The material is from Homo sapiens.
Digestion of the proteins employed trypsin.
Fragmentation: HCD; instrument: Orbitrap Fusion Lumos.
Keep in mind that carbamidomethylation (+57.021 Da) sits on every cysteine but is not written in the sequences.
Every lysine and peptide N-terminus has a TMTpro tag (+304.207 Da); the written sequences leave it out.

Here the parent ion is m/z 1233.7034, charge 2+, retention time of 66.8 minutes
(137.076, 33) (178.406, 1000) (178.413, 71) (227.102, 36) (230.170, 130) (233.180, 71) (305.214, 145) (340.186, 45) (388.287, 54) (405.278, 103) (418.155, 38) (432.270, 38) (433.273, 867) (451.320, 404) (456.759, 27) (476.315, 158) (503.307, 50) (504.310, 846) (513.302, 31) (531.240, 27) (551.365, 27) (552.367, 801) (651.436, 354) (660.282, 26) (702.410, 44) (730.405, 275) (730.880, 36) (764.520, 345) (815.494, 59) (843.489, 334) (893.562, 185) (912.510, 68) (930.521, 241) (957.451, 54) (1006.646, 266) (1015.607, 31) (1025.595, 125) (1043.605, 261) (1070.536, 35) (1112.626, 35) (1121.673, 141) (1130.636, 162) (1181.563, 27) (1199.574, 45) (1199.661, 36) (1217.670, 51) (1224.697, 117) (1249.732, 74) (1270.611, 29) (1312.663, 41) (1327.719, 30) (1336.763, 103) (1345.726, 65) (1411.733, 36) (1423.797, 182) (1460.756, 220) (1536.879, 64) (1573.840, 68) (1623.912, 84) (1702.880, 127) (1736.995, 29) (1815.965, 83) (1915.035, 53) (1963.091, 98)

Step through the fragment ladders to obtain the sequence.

Precursor at m/z 1233.7034 and 2+, hence neutral mass 2465.392 Da.

Series: y; read from: C-terminus; start: water plus a proton (19.018):
y1 451.320: +432.302 = K(+304.21)
y2 552.367: +101.047 = T
y3 651.436: +99.069 = V
y4 764.520: +113.084 = L/I
y5 893.562: +129.042 = E
y6 1006.646: +113.084 = L/I
y7 1121.673: +115.027 = D
y8 1249.732: +128.059 = Q
y9 1336.763: +87.031 = S
y10 1423.797: +87.034 = S
y11 1536.879: +113.082 = L/I
y12 1623.912: +87.033 = S
y13 1736.995: +113.083 = L/I
y15 1963.091: +226.096 = a mass that would fit E + P
Interval from the last y ion to the full peptide (MH+): 503.31 = a mass that would fit A + Q, after taking off the terminal +304.21

From the N-terminus, the b series, with one proton (1.007) as its origin:
b1 433.273: +432.266 = Q with the terminal +304.21
b2 504.310: +71.037 = A
b4 730.405: +226.095 = a mass that would fit E + P
b5 843.489: +113.084 = L/I
b6 930.521: +87.032 = S
b7 1043.605: +113.084 = L/I
b8 1130.636: +87.031 = S
b9 1217.670: +87.034 = S
b10 1345.726: +128.056 = Q
b11 1460.756: +115.030 = D
b12 1573.840: +113.084 = L/I
b13 1702.880: +129.040 = E
b14 1815.965: +113.085 = L/I
b15 1915.035: +99.070 = V
From the last b ion to the whole peptide (MH+ - H2O): 533.35 = a mass that would fit K(+304.21) + T

So far the sequence reads QA(226.095 Da)LSLSSQDLELVTK, with masses in place of the unread parts. Any L could be I.

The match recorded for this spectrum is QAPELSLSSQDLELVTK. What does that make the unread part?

Gap 226.095 -> PE (226.095)
Whole peptide: calculated 2465.387 Da, measured 2465.392.

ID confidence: 0.99
Labelled peaks: internal PE 227.102, tag ion 305.214, internal PEL 340.186, a1 405.278, internal SSQD 418.155, b1 433.273, y1 451.320, a2 476.315, b2 504.310, y2 552.367, y3 651.436, a4 702.410, b4 730.405, y4 764.520, a5 815.494, b5 843.489, y5 893.562, b6-H2O 912.510, b6 930.521, y6 1006.646, a7 1015.607, b7-H2O 1025.595, b7 1043.605, b8-H2O 1112.626, y7 1121.673, b8 1130.636, b9-H2O 1199.661, b9 1217.670, precursor-H2O++ 1224.697, y8 1249.732, b10-H2O 1327.719, y9 1336.763, b10 1345.726, y10 1423.797, b11 1460.756, y11 1536.879, b12 1573.840, y12 1623.912, b13 1702.880, y13 1736.995, b14 1815.965, b15 1915.035, y15 1963.091